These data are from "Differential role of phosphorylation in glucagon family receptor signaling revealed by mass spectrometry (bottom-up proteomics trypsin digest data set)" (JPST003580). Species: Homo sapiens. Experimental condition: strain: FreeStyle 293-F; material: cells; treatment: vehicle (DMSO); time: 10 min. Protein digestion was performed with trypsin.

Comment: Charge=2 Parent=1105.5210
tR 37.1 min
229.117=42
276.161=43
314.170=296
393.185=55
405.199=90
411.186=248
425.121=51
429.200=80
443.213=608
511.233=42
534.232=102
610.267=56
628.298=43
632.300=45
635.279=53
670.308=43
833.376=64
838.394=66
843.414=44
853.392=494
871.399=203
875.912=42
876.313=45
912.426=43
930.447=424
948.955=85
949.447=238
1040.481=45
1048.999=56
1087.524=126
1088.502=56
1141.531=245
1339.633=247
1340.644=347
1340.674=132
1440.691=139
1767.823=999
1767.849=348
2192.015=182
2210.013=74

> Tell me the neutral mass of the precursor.
Neutral mass = 2 × (m/z − 1.00728) = 2209.027 Da.

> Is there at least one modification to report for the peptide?
Yes, acetylation on the N-terminus.

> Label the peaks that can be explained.
internal VE 229.12
b3 314.17
y3 405.20
internal PETT 429.20
b4 443.21
y4 534.23
y5 635.28
y7 833.38
b8-18 853.39
b8 871.40
y16-17^2 875.91
y8-18 912.43
y8 930.45
y17^2 948.96
y19-17^2 1040.48
y19^2 1049.00
y10 1141.53
y12 1339.63
y12 isotope 1340.64
y13 1440.69
y16 1767.82
p 2210.01

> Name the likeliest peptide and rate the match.
(ac)-ATVEPETTPTPNPPTTEEEK
Confidence in the match: 99%
Lower-ranked matches: none close

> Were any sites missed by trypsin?
Missed cleavages: none.

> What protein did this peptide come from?
Eukaryotic translation initiation factor 4E (EIF4E, P06730), residues 2 to 21.